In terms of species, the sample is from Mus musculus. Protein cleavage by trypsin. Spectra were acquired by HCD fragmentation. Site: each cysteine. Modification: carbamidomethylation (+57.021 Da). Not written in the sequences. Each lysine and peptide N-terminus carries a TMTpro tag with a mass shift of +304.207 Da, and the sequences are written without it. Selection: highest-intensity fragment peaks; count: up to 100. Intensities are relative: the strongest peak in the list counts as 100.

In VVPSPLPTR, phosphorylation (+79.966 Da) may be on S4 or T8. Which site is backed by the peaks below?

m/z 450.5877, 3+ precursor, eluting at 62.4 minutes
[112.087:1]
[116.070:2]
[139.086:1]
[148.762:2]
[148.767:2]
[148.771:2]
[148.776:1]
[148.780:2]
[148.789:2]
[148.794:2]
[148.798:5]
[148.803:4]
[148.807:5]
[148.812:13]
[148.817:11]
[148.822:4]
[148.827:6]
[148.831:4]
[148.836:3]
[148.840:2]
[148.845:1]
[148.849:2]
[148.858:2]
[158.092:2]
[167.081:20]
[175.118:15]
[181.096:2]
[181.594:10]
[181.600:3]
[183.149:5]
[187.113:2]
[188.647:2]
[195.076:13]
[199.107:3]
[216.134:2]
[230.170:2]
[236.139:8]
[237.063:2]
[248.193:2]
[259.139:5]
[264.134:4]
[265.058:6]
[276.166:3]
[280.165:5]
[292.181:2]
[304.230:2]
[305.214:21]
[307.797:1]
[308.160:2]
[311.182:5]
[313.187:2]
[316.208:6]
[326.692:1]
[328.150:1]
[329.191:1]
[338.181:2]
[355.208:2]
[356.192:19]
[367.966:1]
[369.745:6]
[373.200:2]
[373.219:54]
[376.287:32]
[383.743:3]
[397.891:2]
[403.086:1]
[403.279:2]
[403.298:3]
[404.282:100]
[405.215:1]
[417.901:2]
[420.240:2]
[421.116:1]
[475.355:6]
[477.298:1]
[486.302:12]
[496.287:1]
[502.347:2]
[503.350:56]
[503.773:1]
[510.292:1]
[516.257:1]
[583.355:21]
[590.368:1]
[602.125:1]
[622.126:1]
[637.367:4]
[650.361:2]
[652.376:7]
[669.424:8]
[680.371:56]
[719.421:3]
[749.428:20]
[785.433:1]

Agreement with y3 at 373.219, y4 at 486.302 and y5 at 583.355 is found for S4 but not for T8. Site: S4. Peptide: VVPS(ph)PLPTR.

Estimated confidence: almost certain
Identified fragments: y1 (175.118) | y2 (276.166) | y3 (373.219) | y3(2+) (187.113) | y4 (486.302) | y5 (583.355) | y5(2+) (292.181) | b1 (404.282) | b2 (503.350) | y1-NH3 (158.092) | y2-NH3 (259.139) | y3-H2O (355.208) | y3-NH3 (356.192) | y6-H3PO4 (652.376) | y6-H3PO4(2+) (326.692) | y7-H3PO4 (749.428) | b4-H3PO4 (669.424) | a1 (376.287) | a2 (475.355) | PT-H2O internal (181.096) | PT internal (199.107) | PS(ph)-CO internal (237.063) | PS(ph) internal (265.058) | R-NH3 immonium (112.087) | whole tag (305.214)